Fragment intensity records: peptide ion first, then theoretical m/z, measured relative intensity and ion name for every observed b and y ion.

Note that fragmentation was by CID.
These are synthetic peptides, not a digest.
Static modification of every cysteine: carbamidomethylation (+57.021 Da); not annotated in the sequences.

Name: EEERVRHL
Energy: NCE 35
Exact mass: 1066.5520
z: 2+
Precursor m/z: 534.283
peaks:
    269.161 : 12 y(2)
    340.719 : 25 y(5)++
    388.135 : 3 b(3)
    400.206 : 21 b(6)++
    405.241 : 100 y(6)++
    425.262 : 3 y(3)
    468.736 : 70 b(7)++
    469.762 : 33 y(7)++
    524.330 : 15 y(4)
    544.236 : 4 b(4)
    643.305 : 1 b(5)
    799.406 : 13 b(6)
END

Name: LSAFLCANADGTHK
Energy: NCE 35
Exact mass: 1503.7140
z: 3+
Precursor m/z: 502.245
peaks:
    201.123 : 8 b(2)
    407.196 : 1 y(8)++
    419.229 : 2 b(4)
    442.241 : 1 y(4)
    487.211 : 8 y(9)++
    532.313 : 2 b(5)
    543.753 : 14 y(10)++
    617.288 : 18 y(11)++
    628.305 : 1 y(6)
    652.806 : 100 y(12)++
    679.812 : 1 b(13)++
    692.344 : 3 b(6)
    696.322 : 39 y(13)++
    742.348 : 1 y(7)
END

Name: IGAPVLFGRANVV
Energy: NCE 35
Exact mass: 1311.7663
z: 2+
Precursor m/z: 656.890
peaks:
    217.155 : 5 y(2)
    242.150 : 3 b(3)
    331.198 : 2 y(3)
    339.203 : 2 b(4)
    402.235 : 3 y(4)
    438.271 : 13 b(5)
    456.277 : 2 b(9)++
    487.793 : 3 y(9)++
    491.795 : 5 b(10)++
    536.319 : 95 y(10)++
    548.817 : 34 b(11)++
    551.355 : 24 b(6)
    558.336 : 29 y(5)
    571.838 : 15 y(11)++
    598.351 : 100 b(12)++
    600.348 : 11 y(12)++
    615.357 : 36 y(6)
    698.424 : 21 b(7)
    755.445 : 5 b(8)
    762.426 : 33 y(7)
    875.510 : 20 y(8)
    911.546 : 9 b(9)
    974.578 : 9 y(9)
    982.583 : 7 b(10)
    1071.631 : 13 y(10)
    1096.626 : 10 b(11)
    1199.690 : 1 y(12)
END

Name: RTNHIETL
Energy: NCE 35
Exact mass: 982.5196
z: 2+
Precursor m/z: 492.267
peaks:
    233.150 : 22 y(2)
    255.133 : 2 b(4)++
    258.156 : 2 b(2)
    311.675 : 12 b(5)++
    362.192 : 11 y(3)
    372.199 : 2 b(3)
    376.196 : 75 b(6)++
    414.217 : 3 y(7)++
    426.720 : 100 b(7)++
    475.276 : 5 y(4)
    509.258 : 31 b(4)
    612.335 : 2 y(5)
    622.342 : 50 b(5)
    726.378 : 2 y(6)
    751.385 : 40 b(6)
    852.432 : 2 b(7)
END

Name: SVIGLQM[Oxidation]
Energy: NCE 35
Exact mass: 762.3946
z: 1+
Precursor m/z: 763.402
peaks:
    294.112 : 30 y(2)
    300.192 : 2 b(3)
    357.213 : 3 b(4)
    407.196 : 9 y(3)
    464.217 : 38 y(4)
    470.297 : 17 b(5)
    577.301 : 100 y(5)
    598.356 : 38 b(6)
    676.370 : 2 y(6)
END

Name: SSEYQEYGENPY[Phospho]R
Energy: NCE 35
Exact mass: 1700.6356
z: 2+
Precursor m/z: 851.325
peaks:
    304.114 : 3 b(3)
    418.149 : 3 y(2)
    467.177 : 5 b(4)
    515.201 : 99 y(3)
    595.236 : 9 b(5)
    618.240 : 3 y(9)++
    629.244 : 47 y(4)
    699.772 : 20 y(10)++
    724.278 : 18 b(6)
    758.287 : 16 y(5)
    764.293 : 5 y(11)++
    807.809 : 5 y(12)++
    815.308 : 100 y(6)
    887.342 : 24 b(7)
    944.363 : 8 b(8)
    978.372 : 66 y(7)
    1073.406 : 34 b(9)
    1107.414 : 30 y(8)
    1187.449 : 51 b(10)
    1235.473 : 8 y(9)
    1284.501 : 2 b(11)
    1398.536 : 9 y(10)
    1527.579 : 5 y(11)
END

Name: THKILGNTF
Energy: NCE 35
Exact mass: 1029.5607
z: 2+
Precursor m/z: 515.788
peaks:
    166.086 : 17 y(1)
    239.114 : 69 b(2)
    267.134 : 27 y(2)
    367.209 : 12 b(3)
    381.177 : 4 y(3)
    382.724 : 10 b(7)++
    396.734 : 2 y(7)++
    433.248 : 69 b(8)++
    438.198 : 17 y(4)
    465.264 : 50 y(8)++
    480.293 : 40 b(4)
    551.282 : 15 y(5)
    593.377 : 62 b(5)
    650.398 : 6 b(6)
    664.366 : 12 y(6)
    764.441 : 23 b(7)
    792.461 : 100 y(7)
    865.489 : 10 b(8)
END

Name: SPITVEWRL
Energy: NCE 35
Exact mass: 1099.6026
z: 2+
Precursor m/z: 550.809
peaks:
    185.092 : 6 b(2)
    288.203 : 10 y(2)
    298.176 : 20 b(3)
    351.700 : 2 y(5)++
    399.224 : 22 b(4)
    458.766 : 21 y(7)++
    474.282 : 45 y(3)
    485.261 : 85 b(8)++
    498.292 : 17 b(5)
    507.293 : 26 y(8)++
    603.325 : 78 y(4)
    627.335 : 18 b(6)
    702.393 : 66 y(5)
    803.441 : 100 y(6)
    813.414 : 5 b(7)
    916.525 : 23 y(7)
    969.515 : 4 b(8)
END

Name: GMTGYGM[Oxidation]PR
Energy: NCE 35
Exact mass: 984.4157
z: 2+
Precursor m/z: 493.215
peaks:
    175.119 : 3 y(1)
    189.069 : 6 b(2)
    272.172 : 25 y(2)
    290.117 : 17 b(3)
    320.150 : 2 y(5)++
    347.138 : 7 b(4)
    348.660 : 2 y(6)++
    399.184 : 100 y(7)++
    419.207 : 9 y(3)
    464.704 : 6 y(8)++
    476.229 : 79 y(4)
    510.202 : 24 b(5)
    567.223 : 4 b(6)
    639.292 : 27 y(5)
    696.313 : 51 y(6)
    714.259 : 13 b(7)
    797.361 : 26 y(7)
    811.311 : 2 b(8)
END

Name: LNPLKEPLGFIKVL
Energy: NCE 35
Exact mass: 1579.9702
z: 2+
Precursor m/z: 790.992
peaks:
    228.134 : 2 b(2)
    325.187 : 3 b(3)
    359.265 : 8 y(3)
    438.271 : 5 b(4)
    472.349 : 4 y(4)
    555.321 : 3 b(10)++
    566.366 : 3 b(5)
    572.360 : 3 y(10)++
    611.863 : 72 b(11)++
    619.418 : 3 y(5)
    628.902 : 1 y(11)++
    675.911 : 5 b(12)++
    676.439 : 9 y(6)
    677.429 : 100 y(12)++
    695.409 : 14 b(6)
    725.445 : 89 b(13)++
    734.450 : 7 y(13)++
    886.576 : 23 y(8)
    905.545 : 5 b(8)
    962.567 : 2 b(9)
    1015.619 : 18 y(9)
    1109.635 : 13 b(10)
    1143.714 : 13 y(10)
    1222.719 : 41 b(11)
    1256.798 : 2 y(11)
    1350.814 : 2 b(12)
    1353.850 : 12 y(12)
END

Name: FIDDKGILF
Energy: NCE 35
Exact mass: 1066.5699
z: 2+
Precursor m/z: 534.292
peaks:
    166.086 : 19 y(1)
    261.160 : 25 b(2)
    279.170 : 21 y(2)
    376.187 : 6 b(3)
    395.211 : 1 b(7)++
    449.276 : 1 y(4)
    451.753 : 18 b(8)++
    491.214 : 3 b(4)
    577.371 : 2 y(5)
    619.309 : 2 b(5)
    676.330 : 1 b(6)
    692.398 : 9 y(6)
    789.414 : 43 b(7)
    807.425 : 100 y(7)
    902.498 : 72 b(8)
END

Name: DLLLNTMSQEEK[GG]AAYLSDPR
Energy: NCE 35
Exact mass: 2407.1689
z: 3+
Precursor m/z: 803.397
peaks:
    229.118 : 1 b(2)
    272.172 : 69 y(2)
    342.202 : 13 b(3)
    387.199 : 23 y(3)
    446.730 : 1 y(8)++
    455.286 : 9 b(4)
    474.231 : 22 y(4)
    567.799 : 2 y(9)++
    569.329 : 5 b(5)
    587.315 : 29 y(5)
    632.320 : 4 y(10)++
    670.377 : 6 b(6)
    696.841 : 2 y(11)++
    750.378 : 58 y(6)
    758.869 : 11 b(12)++
    760.871 : 4 y(12)++
    794.388 : 6 b(13)++
    821.415 : 35 y(7)
    829.906 : 33 b(14)++
    869.907 : 9 y(14)++
    888.450 : 4 b(8)
    892.452 : 8 y(8)
    911.438 : 50 b(15)++
    920.431 : 11 y(15)++
    977.452 : 18 y(16)++
    1011.496 : 100 b(17)++
    1016.508 : 5 b(9)
    1033.994 : 15 y(17)++
    1069.010 : 40 b(18)++
    1090.536 : 13 y(18)++
    1117.536 : 1 b(19)++
    1134.590 : 3 y(9)
    1145.551 : 4 b(10)
    1147.078 : 1 y(19)++
    1274.593 : 6 b(11)
    1516.731 : 2 b(12)
    1587.768 : 1 b(13)
    1658.805 : 3 b(14)
END

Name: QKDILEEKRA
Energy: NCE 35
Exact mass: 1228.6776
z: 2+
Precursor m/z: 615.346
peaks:
    246.156 : 11 y(2)
    257.161 : 11 b(2)
    372.188 : 22 b(3)
    373.214 : 6 y(6)++
    374.251 : 83 y(3)
    428.724 : 11 b(7)++
    429.756 : 17 y(7)++
    485.272 : 17 b(4)
    487.269 : 33 y(8)++
    503.294 : 44 y(4)
    551.317 : 33 y(9)++
    570.822 : 83 b(9)++
    598.356 : 100 b(5)
    632.336 : 56 y(5)
    727.398 : 11 b(6)
    745.420 : 72 y(6)
    856.441 : 28 b(7)
    858.504 : 83 y(7)
    973.531 : 83 y(8)
END